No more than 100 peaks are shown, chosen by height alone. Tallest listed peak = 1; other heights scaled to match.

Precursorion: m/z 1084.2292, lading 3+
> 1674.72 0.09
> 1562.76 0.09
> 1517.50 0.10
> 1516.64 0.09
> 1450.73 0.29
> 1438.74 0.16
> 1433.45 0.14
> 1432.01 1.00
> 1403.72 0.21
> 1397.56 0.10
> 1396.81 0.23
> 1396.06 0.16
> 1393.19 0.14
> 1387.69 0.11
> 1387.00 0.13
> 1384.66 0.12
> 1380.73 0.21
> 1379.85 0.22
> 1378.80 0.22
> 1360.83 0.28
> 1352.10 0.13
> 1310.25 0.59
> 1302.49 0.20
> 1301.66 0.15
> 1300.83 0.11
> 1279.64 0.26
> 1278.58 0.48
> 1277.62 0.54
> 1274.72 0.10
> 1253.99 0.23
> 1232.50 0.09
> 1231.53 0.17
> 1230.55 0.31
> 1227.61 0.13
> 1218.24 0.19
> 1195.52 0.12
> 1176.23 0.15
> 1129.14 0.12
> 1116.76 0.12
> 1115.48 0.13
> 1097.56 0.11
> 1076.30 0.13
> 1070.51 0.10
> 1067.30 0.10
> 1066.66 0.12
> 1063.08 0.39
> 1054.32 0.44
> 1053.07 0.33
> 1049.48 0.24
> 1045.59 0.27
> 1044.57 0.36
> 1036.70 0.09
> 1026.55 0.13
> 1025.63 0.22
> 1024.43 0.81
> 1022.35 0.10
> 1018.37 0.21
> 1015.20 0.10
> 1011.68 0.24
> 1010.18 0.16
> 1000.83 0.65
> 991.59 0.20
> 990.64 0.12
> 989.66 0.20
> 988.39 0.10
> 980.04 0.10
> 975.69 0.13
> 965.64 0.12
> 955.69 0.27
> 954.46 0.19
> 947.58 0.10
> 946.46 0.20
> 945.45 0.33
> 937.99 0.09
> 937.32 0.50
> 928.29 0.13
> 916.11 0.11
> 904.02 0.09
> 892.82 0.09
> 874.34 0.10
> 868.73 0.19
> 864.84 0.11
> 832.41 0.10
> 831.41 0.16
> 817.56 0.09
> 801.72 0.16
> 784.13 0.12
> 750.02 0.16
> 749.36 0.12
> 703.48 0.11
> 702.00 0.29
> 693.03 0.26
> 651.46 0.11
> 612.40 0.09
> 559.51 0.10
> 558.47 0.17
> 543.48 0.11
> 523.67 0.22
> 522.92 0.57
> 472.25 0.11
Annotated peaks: 522.92 (b8^2), 1277.62 (y12), 937.32 (b17^2), 1278.58 (y12 isotope), 1044.57 (b8), 945.45 (b7), 1230.55 (b10), 1045.59 (b8 isotope), 1049.48 (y10-H2O), 1378.80 (y13), 1379.85 (y13 isotope), 946.46 (b7 isotope), 954.46 (y9), 868.73 (y17^2), 1231.53 (b10 isotope), 831.41 (b6), 1396.06 (b26^2), 1301.66 (b11), 1115.48 (b9), 975.69 (y19^2), 1384.66 (b12-H2O), 1097.56 (b9-H2O), 543.48 (b3), 703.48 (b4), 472.25 (b2), 832.41 (b6 isotope), 1274.72 (y26^2), 817.56 (y8)
Assignment: (+229.16)-ELAC(+57.02)AGNVADATLSAQATPLLHALTAAHAY
Certainty: 0.99
Formula: C139[13C]4H229N38[15N]O45S; Theoretical neutral mass: 3249.6655 Da; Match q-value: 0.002; Peptide ends: one end was not made by the enzyme; Residues the ladder does not order: E1-L2, A5-G6, T12-L13, S14-A17, P19-L21, A23-A26, A27-Y30

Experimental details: Material from Homo sapiens was analysed. Sample details: fraction: 17. Enzymatic digestion was performed using trypsin. The fragmentation method was CID, and the measurements were made on Orbitrap Fusion Lumos. The fragment scans are low resolution (about ±0.5 m/z).